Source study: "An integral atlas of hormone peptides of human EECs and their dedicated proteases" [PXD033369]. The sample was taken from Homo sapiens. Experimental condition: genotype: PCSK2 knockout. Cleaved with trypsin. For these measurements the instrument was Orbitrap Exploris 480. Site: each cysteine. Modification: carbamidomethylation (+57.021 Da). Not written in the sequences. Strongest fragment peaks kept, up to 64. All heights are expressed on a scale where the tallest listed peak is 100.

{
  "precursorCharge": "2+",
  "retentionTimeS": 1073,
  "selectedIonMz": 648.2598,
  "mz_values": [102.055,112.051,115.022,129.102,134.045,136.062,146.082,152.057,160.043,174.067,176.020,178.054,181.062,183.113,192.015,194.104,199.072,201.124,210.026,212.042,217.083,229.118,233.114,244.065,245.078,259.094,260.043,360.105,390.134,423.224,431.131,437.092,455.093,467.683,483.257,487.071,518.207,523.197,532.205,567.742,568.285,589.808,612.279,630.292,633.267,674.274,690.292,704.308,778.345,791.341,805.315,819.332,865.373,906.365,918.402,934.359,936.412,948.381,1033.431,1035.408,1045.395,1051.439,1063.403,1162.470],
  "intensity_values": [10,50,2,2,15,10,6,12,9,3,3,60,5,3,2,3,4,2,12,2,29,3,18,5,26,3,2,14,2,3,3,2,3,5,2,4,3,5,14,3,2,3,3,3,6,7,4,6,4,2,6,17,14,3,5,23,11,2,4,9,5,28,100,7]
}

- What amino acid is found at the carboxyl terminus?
  Aspartate (D).

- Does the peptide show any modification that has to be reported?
  The answer is no.

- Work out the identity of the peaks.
  134.045 = y1 | 233.114 = y2 | 778.345 = y6 | 865.373 = y7 | 936.412 = y8 | 1051.439 = y9 | 245.078 = b2 | 360.105 = b3 | 674.274 = b6 | 805.315 = b7 | 934.359 = b8 | 467.683 = b8^2+ | 1063.403 = b9 | 532.205 = b9^2+ | 1162.470 = b10 | 918.402 = y8-18 | 1033.431 = y9-18 | 1045.395 = b9-18 | 523.197 = b9-18^2+ | 217.083 = a2 | 906.365 = a8 | 1035.408 = a9 | 201.124 = EV-28 internal | 229.118 = EV internal | 259.094 = EE internal | 390.134 = MEE internal | 102.055 = immonium E

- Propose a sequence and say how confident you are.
  DEDASRMEEVD (prob. 99%)

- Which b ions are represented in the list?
  b2, b3, b6, b7, b8, b9 and b10.

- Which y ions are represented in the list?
  y1, y2, y6, y7, y8 and y9.